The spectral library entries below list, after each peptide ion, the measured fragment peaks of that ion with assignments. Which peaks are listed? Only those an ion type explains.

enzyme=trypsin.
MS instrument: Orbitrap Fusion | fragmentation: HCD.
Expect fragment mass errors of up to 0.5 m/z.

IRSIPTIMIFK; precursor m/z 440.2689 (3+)
129.16, Intensität 49 y1-H2O;
147.12, Intensität 46 y1;
270.17, Intensität 31 b2;
294.15, Intensität 72 y2;
329.18, Intensität 24 a3;
357.18, Intensität 34 b3;
407.26, Intensität 27 y3;
470.26, Intensität 100 b4;
471.38, Intensität 22 b4 M+1;
538.27, Intensität 53 y4;
539.31, Intensität 15 y4 M+1;
668.34, Intensität 44 b6;
752.37, Intensität 12 y6;
781.40, Intensität 7 b7;
831.41, Intensität 5 y7-H2O;
849.48, Intensität 6 y7;
894.40, Intensität 8 b8-H2O;
912.52, Intensität 2 b8;
1007.66, Intensität 2 b9-H2O
Match probability: 0.99